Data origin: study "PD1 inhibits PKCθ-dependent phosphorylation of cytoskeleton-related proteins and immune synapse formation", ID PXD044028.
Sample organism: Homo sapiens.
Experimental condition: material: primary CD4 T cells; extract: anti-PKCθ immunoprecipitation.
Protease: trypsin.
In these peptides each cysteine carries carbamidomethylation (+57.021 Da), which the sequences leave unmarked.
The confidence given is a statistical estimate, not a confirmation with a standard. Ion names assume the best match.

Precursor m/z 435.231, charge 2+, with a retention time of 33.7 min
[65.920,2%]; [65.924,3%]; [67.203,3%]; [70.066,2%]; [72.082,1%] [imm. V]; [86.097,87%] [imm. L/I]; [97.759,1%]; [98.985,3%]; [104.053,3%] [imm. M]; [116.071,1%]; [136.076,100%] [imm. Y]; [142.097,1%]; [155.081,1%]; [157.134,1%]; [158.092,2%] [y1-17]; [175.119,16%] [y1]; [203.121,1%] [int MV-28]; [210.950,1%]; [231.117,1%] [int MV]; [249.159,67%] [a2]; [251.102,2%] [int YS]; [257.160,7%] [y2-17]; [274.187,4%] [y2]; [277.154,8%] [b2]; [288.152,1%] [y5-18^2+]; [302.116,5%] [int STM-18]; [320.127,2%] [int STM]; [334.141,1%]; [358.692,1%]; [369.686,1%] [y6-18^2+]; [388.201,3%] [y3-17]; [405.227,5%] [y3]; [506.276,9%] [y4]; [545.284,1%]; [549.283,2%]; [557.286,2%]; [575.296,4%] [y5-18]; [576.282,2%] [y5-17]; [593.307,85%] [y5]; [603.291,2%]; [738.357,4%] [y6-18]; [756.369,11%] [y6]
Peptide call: LYSTMVR
Estimated probability: 0.99
Modified residues: none
Molecular formula: C38H64N10O11S
Theoretical neutral mass: 868.4477 Da
Cleavages seen: 6 of 6
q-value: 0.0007
Protein match: AT-rich interactive domain-containing protein 1A (ARID1A, O14497)
Protein positions: 2147-2153
Organism: Homo sapiens
Precursor neutral mass: 868.447 Da
Residues the ladder does not order: none